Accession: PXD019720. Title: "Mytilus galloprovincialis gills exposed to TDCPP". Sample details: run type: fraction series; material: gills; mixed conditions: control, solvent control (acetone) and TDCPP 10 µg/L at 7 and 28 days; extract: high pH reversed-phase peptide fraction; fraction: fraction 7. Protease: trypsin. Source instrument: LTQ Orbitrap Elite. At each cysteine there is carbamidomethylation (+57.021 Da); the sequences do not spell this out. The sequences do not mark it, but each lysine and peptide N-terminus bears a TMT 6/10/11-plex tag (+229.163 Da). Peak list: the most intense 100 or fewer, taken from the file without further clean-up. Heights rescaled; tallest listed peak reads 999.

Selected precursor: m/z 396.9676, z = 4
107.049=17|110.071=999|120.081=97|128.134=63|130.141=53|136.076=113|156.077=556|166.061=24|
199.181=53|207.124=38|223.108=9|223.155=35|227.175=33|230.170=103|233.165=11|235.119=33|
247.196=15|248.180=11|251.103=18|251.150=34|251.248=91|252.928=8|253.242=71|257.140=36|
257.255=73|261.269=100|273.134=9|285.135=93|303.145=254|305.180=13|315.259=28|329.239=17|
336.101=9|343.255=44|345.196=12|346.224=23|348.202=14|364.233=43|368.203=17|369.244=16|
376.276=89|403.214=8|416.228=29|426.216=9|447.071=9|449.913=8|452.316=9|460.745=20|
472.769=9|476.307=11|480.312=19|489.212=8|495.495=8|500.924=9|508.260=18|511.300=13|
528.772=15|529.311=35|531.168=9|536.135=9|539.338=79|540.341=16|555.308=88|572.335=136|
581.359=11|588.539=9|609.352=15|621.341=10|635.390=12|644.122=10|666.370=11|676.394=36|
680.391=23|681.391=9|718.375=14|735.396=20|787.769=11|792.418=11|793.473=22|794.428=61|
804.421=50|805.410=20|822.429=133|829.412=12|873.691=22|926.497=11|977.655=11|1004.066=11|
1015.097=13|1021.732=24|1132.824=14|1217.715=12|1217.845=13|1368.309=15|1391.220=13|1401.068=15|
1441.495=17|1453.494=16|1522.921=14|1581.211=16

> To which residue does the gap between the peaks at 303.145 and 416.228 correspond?
The spacing of 113.083 matches leucine or isoleucine (L/I), whose residue mass is 113.084.

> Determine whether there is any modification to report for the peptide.
No.

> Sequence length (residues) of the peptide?
It has 11 residues.

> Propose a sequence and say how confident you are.
RADYSPHLIFH
Estimated confidence: secure, 99%

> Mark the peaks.
110.071 (immonium H) | 120.081 (immonium F) | 128.134 (reporter ion) | 130.141 (reporter ion) | 136.076 (immonium Y) | 156.077 (y1) | 199.181 (internal LI-CO) | 207.124 (internal PH-CO) | 223.108 (internal YS-CO) | 223.155 (internal HL-CO) | 227.175 (internal LI) | 230.170 (cleaved tag) | 235.119 (internal PH) | 251.103 (internal YS) | 251.150 (internal HL) | 285.135 (y2-H2O) | 303.145 (y2) | 348.202 (internal PHL) | 364.233 (internal HLI) | 368.203 (b4²⁺) | 416.228 (y3) | 511.300 (y4-H2O) | 528.772 (b7²⁺) | 529.311 (y4) | 555.308 (b3-NH3) | 572.335 (b3) | 666.370 (y5) | 718.375 (b4-NH3) | 735.396 (b4) | 804.421 (b5-H2O) | 805.410 (b5-NH3) | 822.429 (b5)

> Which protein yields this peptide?
2-amino-3-carboxymuconate-6-semialdehyde decarboxylase (MGAL_10B011172, A0A8B6CKV7), residues 331 to 341.